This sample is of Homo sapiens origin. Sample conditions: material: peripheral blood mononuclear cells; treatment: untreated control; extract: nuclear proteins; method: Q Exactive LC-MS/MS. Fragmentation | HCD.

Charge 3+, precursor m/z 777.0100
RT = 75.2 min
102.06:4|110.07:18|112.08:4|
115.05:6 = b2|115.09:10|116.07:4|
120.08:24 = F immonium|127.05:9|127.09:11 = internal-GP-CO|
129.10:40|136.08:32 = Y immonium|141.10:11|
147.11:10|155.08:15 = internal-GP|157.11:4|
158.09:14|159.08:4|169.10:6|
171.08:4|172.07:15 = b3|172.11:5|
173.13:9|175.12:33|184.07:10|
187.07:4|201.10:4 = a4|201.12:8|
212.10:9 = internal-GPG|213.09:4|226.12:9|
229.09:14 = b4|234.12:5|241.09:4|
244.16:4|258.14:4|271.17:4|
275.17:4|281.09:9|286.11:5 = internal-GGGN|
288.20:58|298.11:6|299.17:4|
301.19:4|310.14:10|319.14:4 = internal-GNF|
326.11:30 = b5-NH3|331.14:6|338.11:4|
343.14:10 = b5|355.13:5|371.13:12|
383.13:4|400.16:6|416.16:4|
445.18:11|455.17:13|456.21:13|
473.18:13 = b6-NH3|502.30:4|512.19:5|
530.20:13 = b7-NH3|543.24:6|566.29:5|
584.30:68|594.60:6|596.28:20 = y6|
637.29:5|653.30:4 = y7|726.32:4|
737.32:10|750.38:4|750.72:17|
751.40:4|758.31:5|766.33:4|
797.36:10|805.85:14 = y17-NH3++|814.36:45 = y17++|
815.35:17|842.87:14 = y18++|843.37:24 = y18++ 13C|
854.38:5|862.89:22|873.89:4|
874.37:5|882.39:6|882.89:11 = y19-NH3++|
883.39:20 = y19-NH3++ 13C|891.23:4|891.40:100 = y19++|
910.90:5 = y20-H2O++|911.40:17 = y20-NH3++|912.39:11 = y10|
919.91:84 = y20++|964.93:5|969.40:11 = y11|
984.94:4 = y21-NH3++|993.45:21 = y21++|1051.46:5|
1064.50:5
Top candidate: GGGGNFGPGPGSNFRGGSDGYGSGRG selected as M+1
How sure: 90%
Other contenders: nothing close
Formula: C96H138N34O35
Protein match: Heterogeneous nuclear ribonucleoproteins A2/B1 (HNRNPA2B1, P22626)
Protein positions: 214-239
Measured neutral mass: 2328.008 Da (M+1 peak)
Order taken from the database: P10-R15, G17-D19, Y21-G26